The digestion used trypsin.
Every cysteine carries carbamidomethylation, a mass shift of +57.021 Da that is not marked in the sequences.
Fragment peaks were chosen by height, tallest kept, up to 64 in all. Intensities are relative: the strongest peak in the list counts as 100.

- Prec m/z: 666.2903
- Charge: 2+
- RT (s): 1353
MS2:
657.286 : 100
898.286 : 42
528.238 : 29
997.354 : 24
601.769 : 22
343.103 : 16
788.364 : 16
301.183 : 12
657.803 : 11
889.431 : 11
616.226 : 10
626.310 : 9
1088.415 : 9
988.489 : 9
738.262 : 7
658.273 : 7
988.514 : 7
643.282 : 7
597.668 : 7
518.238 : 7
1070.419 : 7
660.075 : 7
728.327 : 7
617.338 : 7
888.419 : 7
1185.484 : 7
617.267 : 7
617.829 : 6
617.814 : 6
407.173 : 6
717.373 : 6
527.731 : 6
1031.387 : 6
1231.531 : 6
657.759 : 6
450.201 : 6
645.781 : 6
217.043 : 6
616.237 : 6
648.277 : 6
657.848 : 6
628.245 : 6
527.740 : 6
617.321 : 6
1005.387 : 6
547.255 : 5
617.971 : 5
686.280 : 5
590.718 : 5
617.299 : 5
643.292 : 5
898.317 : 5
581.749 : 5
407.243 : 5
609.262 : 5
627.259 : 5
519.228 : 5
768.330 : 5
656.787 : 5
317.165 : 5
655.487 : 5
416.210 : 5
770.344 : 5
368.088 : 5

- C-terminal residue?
  Lysine (K).

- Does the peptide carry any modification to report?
  Yes, the peptide is modified: phosphorylation on Y7.

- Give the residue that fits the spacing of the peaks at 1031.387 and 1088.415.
  The gap equals 57.028 and corresponds to glycine (G), which has a residue mass of 57.021.

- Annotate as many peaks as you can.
  y3 (301.183), y9^2 (601.769), b6 (788.364), b7 (1031.387), b8 (1088.415), b9 (1185.484), y6-H2O (768.330), b6-H2O (770.344), b8-H2O (1070.419), precursor-H3PO4^2 (617.299), precursor-H2O^2 (657.286)

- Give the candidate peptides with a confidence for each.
  EREMELY(+79.97)GPK [99%]